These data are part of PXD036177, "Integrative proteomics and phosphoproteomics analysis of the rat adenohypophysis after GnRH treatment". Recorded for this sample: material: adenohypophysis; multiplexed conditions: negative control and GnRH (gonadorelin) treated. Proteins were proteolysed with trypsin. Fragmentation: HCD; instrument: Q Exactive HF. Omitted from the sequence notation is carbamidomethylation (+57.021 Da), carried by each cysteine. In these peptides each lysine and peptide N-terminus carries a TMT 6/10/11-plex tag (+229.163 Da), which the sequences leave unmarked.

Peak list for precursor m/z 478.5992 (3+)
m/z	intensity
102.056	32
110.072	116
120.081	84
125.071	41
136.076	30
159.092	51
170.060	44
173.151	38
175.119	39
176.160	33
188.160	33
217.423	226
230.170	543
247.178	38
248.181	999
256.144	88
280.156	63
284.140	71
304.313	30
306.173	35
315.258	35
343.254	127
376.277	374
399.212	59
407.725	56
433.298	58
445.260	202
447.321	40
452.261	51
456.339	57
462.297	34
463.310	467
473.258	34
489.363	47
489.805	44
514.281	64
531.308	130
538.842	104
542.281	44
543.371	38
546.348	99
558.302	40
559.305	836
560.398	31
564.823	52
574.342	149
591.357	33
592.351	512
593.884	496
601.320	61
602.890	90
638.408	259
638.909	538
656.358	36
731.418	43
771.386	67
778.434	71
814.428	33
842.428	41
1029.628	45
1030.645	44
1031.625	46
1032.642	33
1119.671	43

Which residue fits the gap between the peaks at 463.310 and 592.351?
The distance between the peaks is 129.041, which fits the residue mass of glutamate (E), 129.043.

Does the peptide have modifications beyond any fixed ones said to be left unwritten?
Modifications to report: none.

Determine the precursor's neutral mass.
Result 1432.776 Da; calc: (m/z − 1.00728) × 3.

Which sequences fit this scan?
- TNNPWESK, probability 99%

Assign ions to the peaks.
| m/z | ion |
|---|---|
| 559.305 | b3 |
| 230.170 | intact tag |
| 592.351 | y3 |
| 463.310 | y2 |
| 376.277 | y1 |
| 445.260 | b2 |
| 574.342 | y3-H2O |
| 531.308 | a3 |
| 778.434 | y4 |
| 159.092 | W immonium |
| 542.281 | b3-NH3 |
| 656.358 | b4 |
| 102.056 | E immonium |

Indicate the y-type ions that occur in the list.
y1, y2, y3 and y4.

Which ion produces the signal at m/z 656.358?
The m/z 656.358 peak is b4, meaning the first 4 residues (TNNP), charge 1+.